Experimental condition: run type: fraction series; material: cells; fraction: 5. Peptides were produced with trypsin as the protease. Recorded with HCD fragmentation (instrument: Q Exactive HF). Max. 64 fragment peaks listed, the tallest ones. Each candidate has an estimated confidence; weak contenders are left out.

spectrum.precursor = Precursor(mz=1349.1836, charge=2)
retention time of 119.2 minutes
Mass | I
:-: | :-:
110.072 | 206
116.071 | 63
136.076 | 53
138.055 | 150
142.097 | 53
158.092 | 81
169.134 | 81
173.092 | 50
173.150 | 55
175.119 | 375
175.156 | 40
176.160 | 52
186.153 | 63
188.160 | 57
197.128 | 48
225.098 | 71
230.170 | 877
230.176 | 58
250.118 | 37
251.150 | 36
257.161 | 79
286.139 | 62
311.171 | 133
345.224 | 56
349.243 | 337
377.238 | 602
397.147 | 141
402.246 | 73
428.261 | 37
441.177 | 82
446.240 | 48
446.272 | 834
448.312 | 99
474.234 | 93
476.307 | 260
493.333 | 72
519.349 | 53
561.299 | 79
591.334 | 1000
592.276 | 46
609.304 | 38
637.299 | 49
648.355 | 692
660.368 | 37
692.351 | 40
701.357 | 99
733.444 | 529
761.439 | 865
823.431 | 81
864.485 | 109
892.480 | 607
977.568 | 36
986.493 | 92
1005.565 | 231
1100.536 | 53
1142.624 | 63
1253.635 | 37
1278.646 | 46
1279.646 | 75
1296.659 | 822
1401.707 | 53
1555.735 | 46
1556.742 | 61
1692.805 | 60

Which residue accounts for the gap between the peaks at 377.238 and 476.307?
The spacing comes out at 99.069. That corresponds to valine (V), residue mass 99.068.

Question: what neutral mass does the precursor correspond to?
2696.353 Da, which is the difference m/z − 1.00728 multiplied by 2.

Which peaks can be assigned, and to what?
175.12 -> y_1; 345.22 -> y_3; 446.27 -> y_4; 561.30 -> y_5; 660.37 -> y_6; 823.43 -> y_7; 986.49 -> y_8; 1100.54 -> y_9; 1296.66 -> y_11; 1555.74 -> y_14; 1692.81 -> y_15; 377.24 -> b_1; 476.31 -> b_2; 591.33 -> b_3; 648.36 -> b_4; 761.44 -> b_5; 892.48 -> b_6; 1005.57 -> b_7; 1142.62 -> b_8; 1401.71 -> b_11; 701.36 -> b_11++; 158.09 -> y_1-NH3; 257.16 -> y_2-NH3; 428.26 -> y_4-H2O; 1278.65 -> y_11-H2O; 692.35 -> b_11-H2O++; 349.24 -> a_1; 448.31 -> a_2; 733.44 -> a_5; 864.49 -> a_6; 977.57 -> a_7; 169.13 -> PV-CO internal; 173.09 -> TA internal; 197.13 -> PV internal; 225.10 -> HS internal; 251.15 -> IH internal; 286.14 -> DGL internal; 311.17 -> PVN internal; 397.15 -> HSGD internal; 441.18 -> NYY internal; 474.23 -> PVNY internal; 637.30 -> PVNYY internal; 110.07 -> H immonium; 136.08 -> Y immonium; 230.17 -> cleaved tag; 1556.74 -> y_14 iso1

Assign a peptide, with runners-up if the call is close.
(tmt)-FVDGLMIHSGDPVNYYVDTAVR
Probability: 0.99
Lower-ranked matches: none

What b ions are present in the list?
b1, b2, b3, b4, b5, b6, b7, b8 and b11.

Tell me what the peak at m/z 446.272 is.
m/z 446.272 is assigned as y_4, that is, the last 4 residues (TAVR), charge 1+.

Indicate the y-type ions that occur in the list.
y1, y3, y4, y5, y6, y7, y8, y9, y11, y14 and y15.